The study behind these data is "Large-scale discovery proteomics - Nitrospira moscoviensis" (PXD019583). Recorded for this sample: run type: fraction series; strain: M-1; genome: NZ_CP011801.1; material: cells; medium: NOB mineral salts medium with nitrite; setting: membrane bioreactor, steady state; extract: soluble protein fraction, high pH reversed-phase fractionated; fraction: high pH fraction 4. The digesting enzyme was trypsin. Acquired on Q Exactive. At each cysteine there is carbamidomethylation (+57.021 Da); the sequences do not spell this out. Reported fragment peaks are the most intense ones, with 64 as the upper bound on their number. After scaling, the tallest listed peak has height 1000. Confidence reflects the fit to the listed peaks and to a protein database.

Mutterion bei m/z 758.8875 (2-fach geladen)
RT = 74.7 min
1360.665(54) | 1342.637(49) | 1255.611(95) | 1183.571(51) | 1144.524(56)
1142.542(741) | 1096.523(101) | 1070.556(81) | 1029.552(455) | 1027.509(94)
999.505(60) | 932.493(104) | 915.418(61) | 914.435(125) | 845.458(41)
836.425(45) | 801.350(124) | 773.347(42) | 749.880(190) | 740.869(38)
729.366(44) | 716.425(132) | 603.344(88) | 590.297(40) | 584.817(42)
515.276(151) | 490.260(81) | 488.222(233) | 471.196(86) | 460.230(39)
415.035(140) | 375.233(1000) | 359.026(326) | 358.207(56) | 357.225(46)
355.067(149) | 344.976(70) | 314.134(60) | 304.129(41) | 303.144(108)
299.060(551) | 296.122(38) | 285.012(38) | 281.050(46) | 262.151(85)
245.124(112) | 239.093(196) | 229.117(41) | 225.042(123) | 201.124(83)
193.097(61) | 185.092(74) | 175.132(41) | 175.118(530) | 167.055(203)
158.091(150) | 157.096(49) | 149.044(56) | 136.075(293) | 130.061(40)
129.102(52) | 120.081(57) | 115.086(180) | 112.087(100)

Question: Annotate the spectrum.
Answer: y1 +R 175.118, y2 +S 262.151, y3 +L 375.233, y4 +D 490.260, y5 +L 603.344, y6 +L 716.425, y7 +E 845.458, y8 +S 932.493, y9 +P 1029.552, y9²⁺ 515.276, b4 488.222, b7 +PSE 801.350, b8 +L 914.435, b9 +L 1027.509, b10 +D 1142.542, b11 +L 1255.611, b12 +S 1342.637, y1-NH3 158.091, y2-NH3 245.124, y3-H2O 357.225, y3-NH3 358.207, y10-NH3²⁺ 584.817, b4-NH3 471.196, a3 304.129, a4 460.230, a7 773.347, precursor-H2O²⁺ 749.880, int(PS-CO) 157.096, int(PS) 185.092, int(LS) 201.124, int(LD) 229.117, int(PSE-H2O) 296.122, int(PSE) 314.134, imm R-NH3 112.087, imm Y 136.075

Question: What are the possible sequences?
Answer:
* (-17.03)-QGYRPSELLDLSR [confident, 99%]

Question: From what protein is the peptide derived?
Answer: DUF5667 domain-containing protein (NITMOv2_1023, A0A0K2G948), residues 188 to 200.

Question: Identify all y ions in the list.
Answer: y1, y2, y3, y4, y5, y6, y7, y8 and y9.

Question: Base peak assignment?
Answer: The signal at m/z 375.233 corresponds to y3, namely the last 3 residues (LSR), charge 1+.